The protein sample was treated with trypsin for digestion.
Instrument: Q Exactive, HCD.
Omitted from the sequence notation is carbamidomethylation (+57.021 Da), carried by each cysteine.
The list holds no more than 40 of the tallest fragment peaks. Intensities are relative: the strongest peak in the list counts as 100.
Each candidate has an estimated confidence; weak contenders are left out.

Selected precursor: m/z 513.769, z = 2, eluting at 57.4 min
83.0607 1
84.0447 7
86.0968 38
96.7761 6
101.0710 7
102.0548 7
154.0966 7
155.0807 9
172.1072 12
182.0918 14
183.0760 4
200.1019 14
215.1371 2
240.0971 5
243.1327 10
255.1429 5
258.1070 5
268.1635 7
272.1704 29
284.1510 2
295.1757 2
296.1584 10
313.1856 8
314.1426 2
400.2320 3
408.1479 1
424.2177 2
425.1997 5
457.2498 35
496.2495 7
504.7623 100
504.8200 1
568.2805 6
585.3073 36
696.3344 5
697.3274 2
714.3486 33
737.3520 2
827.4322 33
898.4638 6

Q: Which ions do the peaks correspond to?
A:
272.1704	y2 +PR
400.2320	y3 +Q
457.2498	y4 +G
585.3073	y5 +Q
714.3486	y6 +E
827.4322	y7 +L
898.4638	y8 +A
200.1019	b2 +QA
313.1856	b3 +L
255.1429	y2-NH3
568.2805	y5-NH3
696.3344	y6-H2O
697.3274	y6-NH3
182.0918	b2-H2O
183.0760	b2-NH3
295.1757	b3-H2O
296.1584	b3-NH3
424.2177	b4-H2O
425.1997	b4-NH3
737.3520	b7-H2O
101.0710	a1
172.1072	a2
504.7623	parent-H2O++
215.1371	int. LE-CO
240.0971	int. EQ-H2O
243.1327	int. LE
258.1070	int. EQ
314.1426	int. QGQ
84.0447	E-H2O immonium
86.0968	L/I immonium
102.0548	E immonium

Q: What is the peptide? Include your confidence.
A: QALEQGQPR, probability 99%